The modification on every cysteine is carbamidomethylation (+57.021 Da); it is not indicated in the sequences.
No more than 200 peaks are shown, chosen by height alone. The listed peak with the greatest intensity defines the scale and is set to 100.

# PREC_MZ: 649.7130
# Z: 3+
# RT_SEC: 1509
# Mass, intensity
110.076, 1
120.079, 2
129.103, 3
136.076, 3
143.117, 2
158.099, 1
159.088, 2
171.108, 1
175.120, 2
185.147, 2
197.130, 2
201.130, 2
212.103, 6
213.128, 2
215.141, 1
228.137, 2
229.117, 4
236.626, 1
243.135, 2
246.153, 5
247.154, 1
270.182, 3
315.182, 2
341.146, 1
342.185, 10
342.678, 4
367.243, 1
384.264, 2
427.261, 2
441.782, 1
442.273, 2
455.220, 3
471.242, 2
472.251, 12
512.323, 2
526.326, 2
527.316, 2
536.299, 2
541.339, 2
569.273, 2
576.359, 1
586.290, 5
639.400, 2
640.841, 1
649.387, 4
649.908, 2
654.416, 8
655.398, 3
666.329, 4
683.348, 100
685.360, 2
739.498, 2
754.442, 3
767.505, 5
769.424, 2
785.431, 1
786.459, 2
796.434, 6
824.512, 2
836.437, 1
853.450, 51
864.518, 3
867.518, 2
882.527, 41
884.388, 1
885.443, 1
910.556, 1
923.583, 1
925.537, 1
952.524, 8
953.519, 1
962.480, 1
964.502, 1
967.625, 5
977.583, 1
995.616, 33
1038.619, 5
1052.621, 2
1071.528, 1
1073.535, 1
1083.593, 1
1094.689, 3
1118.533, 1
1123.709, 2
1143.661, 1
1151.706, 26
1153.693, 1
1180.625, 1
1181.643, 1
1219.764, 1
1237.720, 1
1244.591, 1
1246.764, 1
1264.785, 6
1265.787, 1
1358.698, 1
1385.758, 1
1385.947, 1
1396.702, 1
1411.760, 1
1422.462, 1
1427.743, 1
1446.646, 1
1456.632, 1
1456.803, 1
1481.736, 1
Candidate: KVALELIDLVGIPNPEAR
Reliability: 0.99
Calculated mass: 1946.1201 Da | Error: -1.5 ppm | Backbone bonds with an ion: 12 of 17 | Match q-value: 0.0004 | Observed mass: 1946.117 Da | Order taken from the database: K1-E5, P15-E16
Ion assignments: 175.120: y1 | 246.153: y2 | 472.251: y4 | 236.626: y4++ | 586.290: y5 | 683.348: y6 | 796.434: y7 | 853.450: y8 | 952.524: y9 | 1180.625: y11 | 541.339: b5 | 654.416: b6 | 767.505: b7 | 882.527: b8 | 995.616: b9 | 1094.689: b10 | 1151.706: b11 | 576.359: b11++ | 1264.785: b12 | 455.220: y4-NH3 | 569.273: y5-NH3 | 666.329: y6-NH3 | 836.437: y8-NH3 | 864.518: b8-H2O | 1246.764: b12-H2O | 967.625: a9 | 1123.709: a11 | 212.103: internal-PN | 215.141: internal-LE-CO | 229.117: internal-ID | 243.135: internal-LE | 270.182: internal-LVG | 341.146: internal-NPE | 471.242: internal-ELID | 247.154: y2 iso1 | 953.519: y9 iso1 | 1265.787: b12 iso1

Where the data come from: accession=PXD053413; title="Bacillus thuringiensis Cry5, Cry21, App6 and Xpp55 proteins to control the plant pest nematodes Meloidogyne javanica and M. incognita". Sample species: Bacillus thuringiensis. The protein sample was treated with trypsin for digestion. Spectra were acquired on TripleTOF 6600.